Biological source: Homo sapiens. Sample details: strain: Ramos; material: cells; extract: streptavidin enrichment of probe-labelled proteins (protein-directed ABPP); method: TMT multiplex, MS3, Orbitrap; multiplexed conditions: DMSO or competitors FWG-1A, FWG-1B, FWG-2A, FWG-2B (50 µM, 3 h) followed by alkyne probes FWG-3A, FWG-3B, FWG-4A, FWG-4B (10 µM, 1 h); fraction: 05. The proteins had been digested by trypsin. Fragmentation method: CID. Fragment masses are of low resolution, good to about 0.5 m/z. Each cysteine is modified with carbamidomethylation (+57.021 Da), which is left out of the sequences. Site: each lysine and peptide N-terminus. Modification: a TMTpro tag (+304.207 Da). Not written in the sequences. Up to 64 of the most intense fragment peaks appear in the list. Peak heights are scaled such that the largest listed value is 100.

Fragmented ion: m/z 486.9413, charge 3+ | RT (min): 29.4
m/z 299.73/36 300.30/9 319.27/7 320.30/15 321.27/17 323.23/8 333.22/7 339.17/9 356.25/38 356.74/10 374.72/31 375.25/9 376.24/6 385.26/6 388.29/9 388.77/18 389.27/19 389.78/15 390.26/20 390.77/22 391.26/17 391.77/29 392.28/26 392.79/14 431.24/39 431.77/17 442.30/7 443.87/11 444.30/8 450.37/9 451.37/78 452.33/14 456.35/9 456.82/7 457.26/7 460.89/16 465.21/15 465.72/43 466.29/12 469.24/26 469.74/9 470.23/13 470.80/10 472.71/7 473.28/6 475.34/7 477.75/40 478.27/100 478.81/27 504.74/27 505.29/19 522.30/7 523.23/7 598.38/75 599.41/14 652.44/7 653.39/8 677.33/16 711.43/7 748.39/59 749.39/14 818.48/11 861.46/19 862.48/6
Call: DQEALM(ox)K
Estimated confidence: 99%
Also possible: none close
Mods: oxidation on M6; Elemental formula: C50[13C]14H109N11[15N]4O20S; Calculated monoisotopic mass: 1457.8045 Da; Cleavages seen: 5 of 6
Fragment matches: 299.73 [y2++], 356.25 [y3++], 374.72 [b4++], 391.77 [y4++], 431.24 [b5++], 451.37 [y1], 452.33 [y1 13C], 456.35 [y5++], 504.74 [b6++], 598.38 [y2], 599.41 [y2 13C], 677.33 [b3], 711.43 [y3], 748.39 [b4], 749.39 [b4 13C], 861.46 [b5], 862.48 [b5 13C]